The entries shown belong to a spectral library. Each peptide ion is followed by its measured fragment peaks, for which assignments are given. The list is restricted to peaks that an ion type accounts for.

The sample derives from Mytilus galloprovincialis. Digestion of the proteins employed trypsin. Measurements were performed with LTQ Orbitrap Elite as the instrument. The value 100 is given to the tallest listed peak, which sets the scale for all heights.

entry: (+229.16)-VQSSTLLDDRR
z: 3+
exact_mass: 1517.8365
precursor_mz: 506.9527
mz: [101.070,112.087,175.119,230.170,301.244,313.209,314.193,329.239,331.219,429.221,457.296,516.333,526.319,544.247,544.328,603.363,613.350,631.361,657.331,704.414,714.397,732.408,770.414,871.465,1045.528]
rel_int: [27,11,78,100,25,10,19,41,26,16,49,13,13,26,36,18,16,41,37,34,18,57,35,11,20]
label: ["immonium Q","immonium R-NH3","y1","tag ion","a1","y2-H2O","y2-NH3","b1","y2","y3-NH3","b2","a3","b3-H2O","y4-NH3","b3","a4","b4-H2O","b4","y5-NH3","a5","b5-H2O","b5","y6-NH3","y7-NH3","y9-NH3"]
How sure: high

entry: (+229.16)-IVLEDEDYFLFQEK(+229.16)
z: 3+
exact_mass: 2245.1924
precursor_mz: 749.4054
mz: [120.081,136.076,230.172,343.256,376.276,442.322,487.311,505.323,555.410,633.379,684.449,780.445,799.477,1043.545,1178.614,1206.605]
rel_int: [29,29,8,11,23,7,6,15,10,18,11,15,16,100,8,20]
label: ["immonium F","immonium Y","tag ion","b1","y1","b2","y2-H2O","y2","b3","y3","b4","y4","b5","b7","a8","b8"]
How sure: high

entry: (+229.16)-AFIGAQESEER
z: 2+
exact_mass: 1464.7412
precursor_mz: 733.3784
mz: [101.070,102.055,120.081,158.092,175.119,230.170,257.124,273.212,287.135,301.207,304.161,420.280,448.275,520.235,561.360,618.380,689.417,817.475,905.392,946.523,1018.477,1165.546]
rel_int: [26,28,17,22,64,100,17,39,23,58,47,34,70,20,37,43,46,34,81,28,37,86]
label: ["immonium Q","immonium E","immonium F","y1-NH3","y1","tag ion","int(GAQ)","a1","y2-NH3","b1","y2","a2","b2","y4","b3","b4","b5","b6","y8","b7","y9","y10"]
How sure: high

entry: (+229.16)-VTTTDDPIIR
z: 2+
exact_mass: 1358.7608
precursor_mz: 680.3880
mz: [175.119,183.149,211.144,230.170,271.177,301.244,329.240,430.286,481.315,498.341,531.334,613.365,632.380,747.411,862.438,959.485,1031.532]
rel_int: [18,6,7,36,7,10,11,2,6,100,6,5,3,16,72,4,12]
label: ["y1","int(PI-CO)","int(PI)","tag ion","y2-NH3","a1","b1","b2","y4-NH3","y4","b3","y5","b4","b5","b6","b7","y9"]
How sure: high

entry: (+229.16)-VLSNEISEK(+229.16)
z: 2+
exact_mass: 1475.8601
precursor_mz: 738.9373
mz: [230.170,301.244,329.239,376.276,442.323,444.207,505.318,529.355,592.349,615.400,643.398,705.435,744.448,772.441,834.476,885.526,931.493,948.517,954.538,972.555,1035.548,1101.597,1148.635,1476.866]
rel_int: [100,26,30,28,16,3,6,11,26,3,10,13,13,32,8,14,3,11,3,6,22,5,22,12]
label: ["tag ion","a1","b1","y1","b2","int(LSNE)","y2","b3","y3","a4","b4","y4","a5","b5","y5","b6","y6-NH3","y6","b7-H2O","b7","y7","b8","y8","precursor"]
How sure: high